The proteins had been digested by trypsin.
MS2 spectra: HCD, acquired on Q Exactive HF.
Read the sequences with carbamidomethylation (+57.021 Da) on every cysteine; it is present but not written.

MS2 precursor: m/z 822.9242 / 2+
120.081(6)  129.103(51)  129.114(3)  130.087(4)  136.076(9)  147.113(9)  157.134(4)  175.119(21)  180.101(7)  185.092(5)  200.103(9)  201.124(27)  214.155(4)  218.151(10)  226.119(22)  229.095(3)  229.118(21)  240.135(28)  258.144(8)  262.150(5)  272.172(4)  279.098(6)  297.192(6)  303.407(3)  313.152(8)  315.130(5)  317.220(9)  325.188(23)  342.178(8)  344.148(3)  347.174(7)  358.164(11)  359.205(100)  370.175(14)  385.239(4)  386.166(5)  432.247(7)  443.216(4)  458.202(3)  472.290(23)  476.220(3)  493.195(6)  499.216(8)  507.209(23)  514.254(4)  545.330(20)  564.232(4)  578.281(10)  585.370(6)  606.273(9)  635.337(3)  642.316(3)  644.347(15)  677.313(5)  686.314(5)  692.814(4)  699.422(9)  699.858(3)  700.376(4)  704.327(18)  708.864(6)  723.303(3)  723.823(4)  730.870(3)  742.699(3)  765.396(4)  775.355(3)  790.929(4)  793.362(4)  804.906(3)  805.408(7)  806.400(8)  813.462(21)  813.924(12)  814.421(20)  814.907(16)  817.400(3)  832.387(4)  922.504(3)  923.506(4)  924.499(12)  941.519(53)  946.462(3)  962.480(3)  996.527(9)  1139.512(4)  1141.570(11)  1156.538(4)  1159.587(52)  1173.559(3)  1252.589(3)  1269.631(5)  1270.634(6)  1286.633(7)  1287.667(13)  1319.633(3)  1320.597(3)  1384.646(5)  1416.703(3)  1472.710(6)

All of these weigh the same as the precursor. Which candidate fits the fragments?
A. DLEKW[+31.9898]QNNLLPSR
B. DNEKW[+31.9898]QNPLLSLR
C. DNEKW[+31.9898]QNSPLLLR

A, that is, DLEKW[+31.9898]QNNLLPSR.

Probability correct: 0.90
Marked peaks: 129.114 [imm(R)], 175.119 [y1], 185.092 [internal PS], 201.124 [a2], 229.095 [internal NN], 229.118 [b2], 240.135 [internal EK-H2O], 258.144 [internal EK], 262.150 [y2], 342.178 [y3-NH3], 347.174 [internal KW[+31.9898]], 358.164 [b3], 359.205 [y3], 472.290 [y4], 578.281 [b9-H2O++], 585.370 [y5], 635.337 [y10-H2O++], 644.347 [y10++], 686.314 [b5-H2O], 699.422 [y6], 699.858 [y11-H2O++], 704.327 [b5], 708.864 [y11++], 765.396 [y12++], 813.462 [y7], 813.924 [precursor-H2O++], 814.421 [precursor-NH3++], 832.387 [b6], 923.506 [y8-H2O], 924.499 [y8-NH3], 941.519 [y8], 1141.570 [y9-H2O], 1156.538 [b9-NH3], 1159.587 [y9], 1173.559 [b9], 1269.631 [b10-NH3], 1270.634 [y10-NH3], 1286.633 [b10], 1287.667 [y10], 1416.703 [y11]